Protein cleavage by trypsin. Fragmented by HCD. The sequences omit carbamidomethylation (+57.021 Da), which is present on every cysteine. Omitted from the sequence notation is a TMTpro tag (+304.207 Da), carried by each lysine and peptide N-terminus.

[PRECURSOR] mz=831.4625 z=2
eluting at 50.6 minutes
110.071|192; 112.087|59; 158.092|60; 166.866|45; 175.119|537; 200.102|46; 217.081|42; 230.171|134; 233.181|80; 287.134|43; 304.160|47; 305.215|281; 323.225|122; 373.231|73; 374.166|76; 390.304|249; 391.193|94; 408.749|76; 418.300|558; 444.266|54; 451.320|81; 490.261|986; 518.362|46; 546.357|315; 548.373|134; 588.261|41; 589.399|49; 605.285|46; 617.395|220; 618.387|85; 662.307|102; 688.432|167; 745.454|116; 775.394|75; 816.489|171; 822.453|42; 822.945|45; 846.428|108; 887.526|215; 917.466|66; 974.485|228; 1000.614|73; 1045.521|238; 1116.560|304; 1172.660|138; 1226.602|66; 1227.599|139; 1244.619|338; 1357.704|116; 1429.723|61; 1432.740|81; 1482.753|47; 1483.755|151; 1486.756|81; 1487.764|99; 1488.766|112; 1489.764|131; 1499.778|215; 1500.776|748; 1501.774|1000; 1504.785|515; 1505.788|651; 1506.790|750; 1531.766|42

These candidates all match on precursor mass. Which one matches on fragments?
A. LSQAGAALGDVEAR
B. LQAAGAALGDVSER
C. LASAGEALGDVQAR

Candidate B. Matches (b and y ions) = 3 for A, 22 for B and 3 for C.

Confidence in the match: 99%
Marked peaks:
- 112.087: immonium R-NH3
- 158.092: y1-NH3
- 175.119: y1
- 200.102: internal-QA
- 217.081: internal-SE
- 287.134: y2-NH3
- 304.160: y2
- 305.215: intact tag
- 374.166: y3-NH3
- 390.304: a1
- 391.193: y3
- 418.300: b1
- 490.261: y4
- 518.362: a2
- 546.357: b2
- 588.261: y5-NH3
- 589.399: a3
- 605.285: y5
- 617.395: b3
- 662.307: y6
- 688.432: b4
- 745.454: b5
- 775.394: y7
- 816.489: b6
- 822.453: precursor-H2O 2+
- 822.945: precursor-NH3 2+
- 846.428: y8
- 887.526: b7
- 917.466: y9
- 974.485: y10
- 1000.614: b8
- 1045.521: y11
- 1116.560: y12
- 1172.660: b10
- 1226.602: y13-H2O
- 1227.599: y13-NH3
- 1244.619: y13